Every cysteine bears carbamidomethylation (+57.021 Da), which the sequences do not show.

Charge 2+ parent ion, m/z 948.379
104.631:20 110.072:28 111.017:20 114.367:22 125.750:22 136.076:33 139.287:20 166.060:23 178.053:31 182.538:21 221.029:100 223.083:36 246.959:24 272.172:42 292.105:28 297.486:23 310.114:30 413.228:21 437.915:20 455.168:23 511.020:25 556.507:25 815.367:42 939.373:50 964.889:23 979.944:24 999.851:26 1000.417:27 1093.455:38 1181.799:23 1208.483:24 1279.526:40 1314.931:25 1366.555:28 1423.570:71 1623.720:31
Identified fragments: 815.37 y7; 1093.46 y9; 1208.48 y10; 1279.53 y11; 1366.56 y12; 1423.57 y13; 166.06 b1; 223.08 b2; 310.11 b3; 292.11 b3-H2O; 455.17 b4-H2O; 939.37 p-H2O++; 110.07 immonium H; 136.08 immonium Y
Suggested sequence: [Formyl]-HGSYGSADYDYGESGFR (strong, 90%)
Theoretical neutral mass: 1894.7394 Da
Share of listed intensity explained: 45%
Protein's organism: Homo sapiens
Measured neutral mass: 1894.743 Da

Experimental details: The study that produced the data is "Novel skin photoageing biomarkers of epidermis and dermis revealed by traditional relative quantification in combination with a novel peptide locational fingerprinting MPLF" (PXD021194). Biological source: Homo sapiens. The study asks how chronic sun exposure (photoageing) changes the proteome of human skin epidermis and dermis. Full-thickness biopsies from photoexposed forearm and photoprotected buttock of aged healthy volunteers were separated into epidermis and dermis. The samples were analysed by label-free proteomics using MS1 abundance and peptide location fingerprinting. enzyme=trypsin. The spectra come from Q Exactive, and fragmentation was by HCD.